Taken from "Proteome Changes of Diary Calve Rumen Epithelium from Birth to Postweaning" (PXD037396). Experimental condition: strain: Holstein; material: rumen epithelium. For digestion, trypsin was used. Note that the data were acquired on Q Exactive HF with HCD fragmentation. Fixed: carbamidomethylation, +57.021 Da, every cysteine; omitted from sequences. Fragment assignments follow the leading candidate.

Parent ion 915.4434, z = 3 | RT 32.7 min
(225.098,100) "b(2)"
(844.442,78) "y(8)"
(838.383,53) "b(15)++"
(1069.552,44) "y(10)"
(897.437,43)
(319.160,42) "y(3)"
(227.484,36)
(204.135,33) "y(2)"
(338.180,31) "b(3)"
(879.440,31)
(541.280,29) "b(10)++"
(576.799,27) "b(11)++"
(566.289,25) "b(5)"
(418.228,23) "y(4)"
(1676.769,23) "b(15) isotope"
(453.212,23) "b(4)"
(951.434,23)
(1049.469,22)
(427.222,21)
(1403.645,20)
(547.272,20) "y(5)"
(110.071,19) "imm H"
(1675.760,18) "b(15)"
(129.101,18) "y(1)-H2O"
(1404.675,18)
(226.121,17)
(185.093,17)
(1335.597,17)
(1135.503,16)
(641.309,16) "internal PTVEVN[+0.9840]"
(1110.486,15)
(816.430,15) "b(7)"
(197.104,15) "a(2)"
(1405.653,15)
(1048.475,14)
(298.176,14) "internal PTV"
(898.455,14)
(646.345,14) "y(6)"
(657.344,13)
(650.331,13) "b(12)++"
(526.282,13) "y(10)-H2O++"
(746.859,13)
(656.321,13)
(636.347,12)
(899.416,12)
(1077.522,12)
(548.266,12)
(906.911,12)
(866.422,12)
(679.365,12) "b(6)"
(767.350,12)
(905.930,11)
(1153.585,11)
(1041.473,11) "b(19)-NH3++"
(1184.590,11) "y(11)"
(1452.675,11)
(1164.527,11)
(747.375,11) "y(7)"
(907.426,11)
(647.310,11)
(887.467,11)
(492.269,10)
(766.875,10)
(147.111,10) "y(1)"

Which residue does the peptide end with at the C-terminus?
Lysine (K).

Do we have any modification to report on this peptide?
Yes. To be listed: deamidation on N23.

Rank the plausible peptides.
1. SHIDIIHGHAAFTCDPQPTVEVN[+0.9840]GK [0.99]

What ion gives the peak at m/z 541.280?
The peak at m/z 541.280 is the ion b(10)++, which here means the first 10 residues (SHIDIIHGHA), charge 2+.